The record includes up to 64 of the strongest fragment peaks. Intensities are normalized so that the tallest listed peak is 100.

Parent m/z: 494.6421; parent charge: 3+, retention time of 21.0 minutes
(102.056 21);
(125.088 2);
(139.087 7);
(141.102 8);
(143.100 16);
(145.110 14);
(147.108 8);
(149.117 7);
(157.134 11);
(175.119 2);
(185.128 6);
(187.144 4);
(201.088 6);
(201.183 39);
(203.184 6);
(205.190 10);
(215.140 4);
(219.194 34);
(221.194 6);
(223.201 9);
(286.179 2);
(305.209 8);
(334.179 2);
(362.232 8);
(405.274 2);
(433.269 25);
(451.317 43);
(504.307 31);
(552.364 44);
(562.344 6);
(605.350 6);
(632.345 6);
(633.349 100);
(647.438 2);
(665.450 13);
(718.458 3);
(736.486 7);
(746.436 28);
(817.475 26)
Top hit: [+304.2054]-GAAELALTK[+304.2054]
Confidence in the match: 99%
Mods: an iTRAQ 8-plex tag on the N-terminus and an iTRAQ 8-plex tag on K9 | Elemental formula: C52[13C]14H116N16[15N]2O19 | Calculated mass: 1480.9075 Da | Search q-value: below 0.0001 | Organism: Acanthochromis polyacanthus | Order taken from the database: none
Fragment ions: immonium E at 102.056 | int(LA-CO) at 157.134 | int(LA) at 185.128 | int(LT-CO) at 187.144 | int(AE) at 201.088 | int(LT) at 215.140 | intact tag at 305.209 | b(1) at 362.232 | a(2) at 405.274 | b(2) at 433.269 | y(1) at 451.317 | b(3) at 504.307 | y(2) at 552.364 | a(4) at 605.350 | b(4) at 633.349 | y(3)-H2O at 647.438 | y(3) at 665.450 | y(4) at 736.486 | b(5) at 746.436 | b(6) at 817.475

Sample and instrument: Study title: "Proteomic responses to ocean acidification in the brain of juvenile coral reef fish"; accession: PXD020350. The sample was sourced from Acanthochromis polyacanthus. Sample conditions: material: whole brain; time: juvenile, 5 weeks old; extract: protein, tryptic peptides, SCX fractionated; mixed channels: control and elevated CO2 (short-term, long-term, inter-generational) for sensitive and tolerant parental phenotypes. The digesting enzyme was trypsin. Spectra were acquired on Q Exactive HF.